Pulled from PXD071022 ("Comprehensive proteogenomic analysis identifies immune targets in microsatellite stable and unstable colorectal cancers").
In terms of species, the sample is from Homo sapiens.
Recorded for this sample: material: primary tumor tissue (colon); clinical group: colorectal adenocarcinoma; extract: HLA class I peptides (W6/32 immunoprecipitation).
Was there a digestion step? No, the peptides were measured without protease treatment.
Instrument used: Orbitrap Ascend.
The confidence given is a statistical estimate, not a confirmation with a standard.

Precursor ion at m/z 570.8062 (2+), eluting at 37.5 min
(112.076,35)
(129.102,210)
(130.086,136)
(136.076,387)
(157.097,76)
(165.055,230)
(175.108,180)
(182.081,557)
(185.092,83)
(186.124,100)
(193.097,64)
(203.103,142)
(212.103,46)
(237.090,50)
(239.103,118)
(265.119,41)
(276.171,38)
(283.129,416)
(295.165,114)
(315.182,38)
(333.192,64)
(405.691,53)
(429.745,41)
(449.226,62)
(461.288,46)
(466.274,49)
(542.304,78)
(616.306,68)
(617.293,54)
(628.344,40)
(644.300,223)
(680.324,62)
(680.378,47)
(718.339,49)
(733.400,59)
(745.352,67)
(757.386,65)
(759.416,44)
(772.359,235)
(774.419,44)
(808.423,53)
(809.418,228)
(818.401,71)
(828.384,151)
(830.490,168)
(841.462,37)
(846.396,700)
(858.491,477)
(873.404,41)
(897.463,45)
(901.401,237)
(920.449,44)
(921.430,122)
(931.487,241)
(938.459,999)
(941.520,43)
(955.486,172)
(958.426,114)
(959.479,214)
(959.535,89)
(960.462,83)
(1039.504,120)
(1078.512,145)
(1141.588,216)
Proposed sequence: GKFKPNSVTY
Match confidence: firm
Other possibilities: none in contention
Modifications: none
Calculated monoisotopic mass: 1139.5975 Da
Precursor mass error: +0.3 ppm
Share of listed intensity explained: 42%
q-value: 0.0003
From protein: ATP-dependent RNA helicase DHX30 (DHX30, Q7L2E3)
Species: Homo sapiens
Observed mass: 1139.598 Da
Order not shown by the fragments: G1-K2, P5-S7
What each peak is:
182.08 → y1
283.13 → y2
680.32 → y6
808.42 → y7
955.49 → y8
186.12 → b2
333.19 → b3
461.29 → b4
759.42 → b7
858.49 → b8
429.75 → b8++
959.54 → b9
265.12 → y2-H2O
938.46 → y8-NH3
315.18 → b3-H2O
841.46 → b8-NH3
941.52 → b9-H2O
830.49 → a8
212.10 → int(PN)
276.17 → int(KF)
136.08 → immonium Y
Likely interfering peptide: TTEERTQLY, charge 2, m/z 570.78; its peaks: b2 203.10, y2 295.17, b5 617.29, y5 680.38, b6 718.34, y6 809.42, b7 846.40, b8 959.48, y8 1039.50